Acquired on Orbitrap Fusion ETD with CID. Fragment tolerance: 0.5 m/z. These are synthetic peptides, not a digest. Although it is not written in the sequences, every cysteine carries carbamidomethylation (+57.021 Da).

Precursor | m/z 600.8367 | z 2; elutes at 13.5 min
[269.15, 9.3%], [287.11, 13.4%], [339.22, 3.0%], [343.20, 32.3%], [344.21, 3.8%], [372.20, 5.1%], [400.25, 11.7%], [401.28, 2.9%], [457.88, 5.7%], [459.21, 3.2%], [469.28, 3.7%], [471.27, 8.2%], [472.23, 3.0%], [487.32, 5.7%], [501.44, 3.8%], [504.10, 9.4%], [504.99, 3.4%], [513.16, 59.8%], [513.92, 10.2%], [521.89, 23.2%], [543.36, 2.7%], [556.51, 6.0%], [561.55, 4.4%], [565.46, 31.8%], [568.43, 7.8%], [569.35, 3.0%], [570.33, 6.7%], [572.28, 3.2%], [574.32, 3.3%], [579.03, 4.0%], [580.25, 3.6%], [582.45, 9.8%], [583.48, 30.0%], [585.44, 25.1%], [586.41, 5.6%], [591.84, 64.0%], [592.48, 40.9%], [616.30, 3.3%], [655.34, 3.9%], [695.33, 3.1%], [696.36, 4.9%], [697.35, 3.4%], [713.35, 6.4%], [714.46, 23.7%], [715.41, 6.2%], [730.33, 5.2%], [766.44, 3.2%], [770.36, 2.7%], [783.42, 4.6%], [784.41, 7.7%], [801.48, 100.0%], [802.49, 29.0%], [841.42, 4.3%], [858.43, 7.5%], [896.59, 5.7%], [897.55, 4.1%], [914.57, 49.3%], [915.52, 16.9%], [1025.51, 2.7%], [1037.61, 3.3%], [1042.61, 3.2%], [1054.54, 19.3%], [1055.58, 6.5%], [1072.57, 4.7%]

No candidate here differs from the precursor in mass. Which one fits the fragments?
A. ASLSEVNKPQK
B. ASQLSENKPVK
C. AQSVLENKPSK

Choice B (ASQLSENKPVK). How many b and y ions match? 6 for A, 17 for B and 7 for C.

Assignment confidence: 0.99
Peak identities: 801.48 = y7, 591.84 = parent-H2O 2+, 914.57 = y8, 343.20 = y3, 565.46 = y10 2+, 802.49 = y7 isotope, 585.44 = y5, 714.46 = y6, 521.89 = y9 2+, 1054.54 = b10, 915.52 = y8 isotope, 287.11 = b3, 400.25 = b4, 269.15 = b3-H2O, 471.27 = y4, 568.43 = y5-NH3, 784.41 = y7-NH3, 858.43 = b8, 1055.58 = b10 isotope, 713.35 = b7-NH3, 715.41 = y6 isotope, 457.88 = y8 2+, 896.59 = y8-H2O, 487.32 = b5, 586.41 = y5 isotope, 730.33 = b7, 372.20 = a4, 696.36 = y6-H2O, 783.42 = y7-H2O, 841.42 = b8-NH3, 469.28 = b5-H2O, 1037.61 = b10-NH3, 616.30 = b6, 1042.61 = y9, 569.35 = y5-NH3 isotope, 472.23 = y4 isotope